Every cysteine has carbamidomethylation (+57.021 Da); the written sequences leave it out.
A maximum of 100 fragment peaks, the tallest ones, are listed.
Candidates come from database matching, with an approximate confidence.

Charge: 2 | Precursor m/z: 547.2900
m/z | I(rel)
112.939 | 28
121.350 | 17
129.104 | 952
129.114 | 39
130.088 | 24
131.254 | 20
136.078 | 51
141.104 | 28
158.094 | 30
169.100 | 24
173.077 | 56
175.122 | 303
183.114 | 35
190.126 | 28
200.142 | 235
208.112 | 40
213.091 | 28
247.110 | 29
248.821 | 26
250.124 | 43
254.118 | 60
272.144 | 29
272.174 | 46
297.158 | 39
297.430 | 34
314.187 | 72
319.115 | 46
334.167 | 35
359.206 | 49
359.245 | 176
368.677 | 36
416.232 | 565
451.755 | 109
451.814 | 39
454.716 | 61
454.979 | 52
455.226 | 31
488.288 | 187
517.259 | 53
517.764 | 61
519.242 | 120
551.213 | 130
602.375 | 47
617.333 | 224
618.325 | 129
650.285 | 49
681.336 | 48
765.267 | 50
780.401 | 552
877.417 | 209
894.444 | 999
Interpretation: AKNYEEALR [high]
Precursor mass error: +8.3 ppm
Explained intensity: 49%
Bond coverage: 6 of 8
Source protein: Vacuolar protein sorting-associated protein 4A (VPS4A, Q9UN37)
Residues: 22-30
Species: Homo sapiens
Assigned peaks: 129.114 = imm. R, 136.078 = imm. Y, 158.094 = y1-NH3, 175.122 = y1, 183.114 = b2-NH3, 200.142 = b2, 297.158 = b3-NH3, 314.187 = b3, 359.245 = y3, 488.288 = y4, 617.333 = y5, 780.401 = y6, 877.417 = y7-NH3, 894.444 = y7

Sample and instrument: Sample: Homo sapiens. The sample was digested using trypsin. Precursors were fragmented using HCD.